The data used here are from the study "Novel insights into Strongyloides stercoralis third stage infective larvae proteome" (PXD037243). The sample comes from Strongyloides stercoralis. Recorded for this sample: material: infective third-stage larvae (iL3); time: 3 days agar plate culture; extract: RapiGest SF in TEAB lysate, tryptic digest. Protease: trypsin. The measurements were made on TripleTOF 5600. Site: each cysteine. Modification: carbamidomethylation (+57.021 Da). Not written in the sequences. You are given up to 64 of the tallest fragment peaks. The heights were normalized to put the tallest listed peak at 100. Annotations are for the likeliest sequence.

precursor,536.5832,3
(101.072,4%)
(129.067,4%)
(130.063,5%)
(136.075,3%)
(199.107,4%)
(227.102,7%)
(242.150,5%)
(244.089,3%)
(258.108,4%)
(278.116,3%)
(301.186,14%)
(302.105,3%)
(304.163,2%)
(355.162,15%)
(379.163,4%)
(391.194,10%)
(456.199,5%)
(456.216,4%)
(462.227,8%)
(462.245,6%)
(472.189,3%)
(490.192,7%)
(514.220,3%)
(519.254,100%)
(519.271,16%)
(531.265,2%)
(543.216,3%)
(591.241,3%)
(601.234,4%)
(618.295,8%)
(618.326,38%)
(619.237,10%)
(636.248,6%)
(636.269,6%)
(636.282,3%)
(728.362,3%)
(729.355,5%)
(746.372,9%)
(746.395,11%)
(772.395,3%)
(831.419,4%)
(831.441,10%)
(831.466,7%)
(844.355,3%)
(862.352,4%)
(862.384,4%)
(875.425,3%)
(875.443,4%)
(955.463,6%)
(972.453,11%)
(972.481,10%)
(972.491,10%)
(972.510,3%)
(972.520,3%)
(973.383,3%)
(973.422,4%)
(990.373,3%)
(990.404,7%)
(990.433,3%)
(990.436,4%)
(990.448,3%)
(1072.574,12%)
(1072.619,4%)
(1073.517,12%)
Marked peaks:
m/z 101.072: a2
m/z 129.067: b2
m/z 136.075: imm(Y)
m/z 199.107: int(TP)
m/z 227.102: int(PE)
m/z 258.108: b3
m/z 278.116: int(NY)
m/z 304.163: y2
m/z 355.162: int(PEQ)
m/z 379.163: int(NYT)
m/z 391.194: y3
m/z 462.227: y4
m/z 519.254: y5
m/z 618.326: y6
m/z 619.237: b6-NH3
m/z 636.269: b6
m/z 728.362: y7-H2O
m/z 729.355: y7-NH3
m/z 746.372: y7
m/z 844.355: b8-H2O
m/z 862.352: b8
m/z 875.425: y8
m/z 955.463: y9-NH3
m/z 972.481: y9
m/z 973.383: b9-NH3
m/z 990.404: b9
m/z 1073.517: y10
Suggested sequence: GAENYTPEQVGASER, probability 0.99
Monoisotopic mass: 1606.7223 Da
Explained intensity: 58%
Backbone bonds with an ion: 11 of 14
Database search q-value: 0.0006
Observed mass: 1606.728 Da
Residues whose order the peaks leave open: G1-A2, N4-Y5, E14-R15